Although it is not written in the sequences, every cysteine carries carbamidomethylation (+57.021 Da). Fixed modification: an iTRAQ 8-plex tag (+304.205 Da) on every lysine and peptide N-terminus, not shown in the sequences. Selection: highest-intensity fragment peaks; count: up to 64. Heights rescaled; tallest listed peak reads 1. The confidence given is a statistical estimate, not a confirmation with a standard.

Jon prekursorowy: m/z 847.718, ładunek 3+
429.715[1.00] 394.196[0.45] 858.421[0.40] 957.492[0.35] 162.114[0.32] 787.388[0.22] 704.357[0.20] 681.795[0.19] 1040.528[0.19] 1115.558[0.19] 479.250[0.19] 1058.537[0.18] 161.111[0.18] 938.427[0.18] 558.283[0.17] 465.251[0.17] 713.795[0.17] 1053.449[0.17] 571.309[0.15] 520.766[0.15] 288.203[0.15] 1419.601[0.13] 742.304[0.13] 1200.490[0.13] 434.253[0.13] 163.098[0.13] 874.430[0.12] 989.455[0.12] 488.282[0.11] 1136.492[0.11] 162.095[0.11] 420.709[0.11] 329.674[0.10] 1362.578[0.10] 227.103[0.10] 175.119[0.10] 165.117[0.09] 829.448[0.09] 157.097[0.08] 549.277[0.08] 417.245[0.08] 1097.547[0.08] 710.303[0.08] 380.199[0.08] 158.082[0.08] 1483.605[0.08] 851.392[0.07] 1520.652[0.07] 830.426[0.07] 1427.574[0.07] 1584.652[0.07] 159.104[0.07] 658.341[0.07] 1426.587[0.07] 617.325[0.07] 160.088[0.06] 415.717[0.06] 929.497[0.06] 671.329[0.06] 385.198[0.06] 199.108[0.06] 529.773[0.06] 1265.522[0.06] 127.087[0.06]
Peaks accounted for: 175.119 (y1); 288.203 (y2); 417.245 (y3); 488.282 (y4); 617.325 (y5); 704.357 (y6); 851.392 (y7); 938.427 (y8); 1053.449 (y9); 1200.490 (y10); 1426.587 (y12); 713.795 (y12^2); 1483.605 (y13); 742.304 (y13^2); 1584.652 (y14); 434.253 (b1); 571.309 (b2); 658.341 (b3); 329.674 (b3^2); 787.388 (b4); 394.196 (b4^2); 858.421 (b5); 429.715 (b5^2); 957.492 (b6); 479.250 (b6^2); 1058.537 (b7); 529.773 (b7^2); 1115.558 (b8); 558.283 (b8^2); 671.329 (b10^2); 874.430 (y8-CH4SO); 989.455 (y9-CH4SO); 1136.492 (y10-CH4SO); 1265.522 (y11-CH4SO); 1362.578 (y12-CH4SO); 681.795 (y12-CH4SO^2); 1419.601 (y13-CH4SO); 710.303 (y13-CH4SO^2); 1520.652 (y14-CH4SO); 385.198 (b4-H2O^2); 420.709 (b5-H2O^2); 1040.528 (b7-H2O); 520.766 (b7-H2O^2); 1097.547 (b8-H2O); 549.277 (b8-H2O^2); 830.426 (a5); 929.497 (a6); 199.108 (internal-PE-CO); 227.103 (internal-PE)
Plausible peptides:
1. EHSEAVTGPEM[+15.9949]DSM[+15.9949]SEAELR (99%)
Mods: oxidation on M11 and oxidation on M14
Calculated monoisotopic mass: 2540.1314 Da
Share of listed intensity explained: 82%
Backbone bonds with an ion: 18 of 19
Protein match: Cation-transporting P-type ATPase N-terminal domain-containing protein (PHATRDRAFT_23629, B7GCD8)
Position in protein: 624-643
Measured neutral mass: 2540.132 Da
Stretches of unproven order: P9-E10

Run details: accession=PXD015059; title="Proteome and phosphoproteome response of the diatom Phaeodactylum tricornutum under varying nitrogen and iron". The sample analysed here came from Phaeodactylum tricornutum. Sample conditions: material: cells. The protein sample was treated with trypsin for digestion. The mass spectrometer was LTQ Orbitrap Velos.